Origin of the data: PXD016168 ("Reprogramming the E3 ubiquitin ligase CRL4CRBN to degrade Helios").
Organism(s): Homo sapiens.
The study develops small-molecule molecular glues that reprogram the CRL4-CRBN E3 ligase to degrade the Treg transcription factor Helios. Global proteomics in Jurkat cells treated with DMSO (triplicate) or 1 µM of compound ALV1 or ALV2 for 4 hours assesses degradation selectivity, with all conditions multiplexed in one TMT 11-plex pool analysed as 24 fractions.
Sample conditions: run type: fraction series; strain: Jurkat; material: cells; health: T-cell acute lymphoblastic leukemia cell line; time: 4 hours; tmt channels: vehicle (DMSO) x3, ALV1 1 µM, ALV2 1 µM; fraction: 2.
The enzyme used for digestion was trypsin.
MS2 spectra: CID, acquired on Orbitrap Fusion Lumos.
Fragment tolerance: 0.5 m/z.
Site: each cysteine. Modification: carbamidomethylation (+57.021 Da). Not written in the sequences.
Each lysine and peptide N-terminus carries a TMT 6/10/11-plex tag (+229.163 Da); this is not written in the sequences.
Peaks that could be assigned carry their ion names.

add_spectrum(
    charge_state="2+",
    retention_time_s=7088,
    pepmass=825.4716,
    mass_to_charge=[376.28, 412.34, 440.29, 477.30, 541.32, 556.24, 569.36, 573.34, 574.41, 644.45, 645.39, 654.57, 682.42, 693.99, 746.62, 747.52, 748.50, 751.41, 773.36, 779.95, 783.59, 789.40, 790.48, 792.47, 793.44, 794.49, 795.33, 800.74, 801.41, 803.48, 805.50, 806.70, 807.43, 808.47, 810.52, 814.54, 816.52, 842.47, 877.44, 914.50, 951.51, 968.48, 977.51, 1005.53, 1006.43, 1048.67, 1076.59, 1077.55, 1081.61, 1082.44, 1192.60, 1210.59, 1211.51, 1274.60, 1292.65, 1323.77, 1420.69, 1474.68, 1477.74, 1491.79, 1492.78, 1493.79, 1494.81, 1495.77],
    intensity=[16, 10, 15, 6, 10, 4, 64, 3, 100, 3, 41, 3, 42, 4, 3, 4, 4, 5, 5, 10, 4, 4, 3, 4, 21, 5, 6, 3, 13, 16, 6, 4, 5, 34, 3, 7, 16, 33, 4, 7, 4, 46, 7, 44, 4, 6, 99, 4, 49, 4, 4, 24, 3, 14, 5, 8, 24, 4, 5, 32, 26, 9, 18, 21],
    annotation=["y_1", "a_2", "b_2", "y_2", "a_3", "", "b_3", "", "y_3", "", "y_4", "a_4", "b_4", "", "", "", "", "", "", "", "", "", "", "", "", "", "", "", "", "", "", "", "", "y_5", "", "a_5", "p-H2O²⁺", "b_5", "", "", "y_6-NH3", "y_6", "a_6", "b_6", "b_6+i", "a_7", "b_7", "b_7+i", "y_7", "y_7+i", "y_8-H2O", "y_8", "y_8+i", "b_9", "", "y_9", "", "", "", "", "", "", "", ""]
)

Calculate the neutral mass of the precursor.
1648.929 Da = 2 × (m/z − 1.00728).

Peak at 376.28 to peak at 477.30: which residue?
The match is threonine (T): gap 101.02, residue mass 101.05.

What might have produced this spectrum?
PLELCYAPTK (almost certain)

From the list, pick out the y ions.
y1, y2, y3, y4, y5, y6, y7, y8 and y9.

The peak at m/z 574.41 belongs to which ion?
The peak at m/z 574.41 is the ion y_3, which here means the last 3 residues (PTK), charge 1+.

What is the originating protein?
E3 ubiquitin-protein ligase RING1 (RING1, Q06587), residues 394 to 403.

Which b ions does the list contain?
b2, b3, b4, b5, b6, b7 and b9.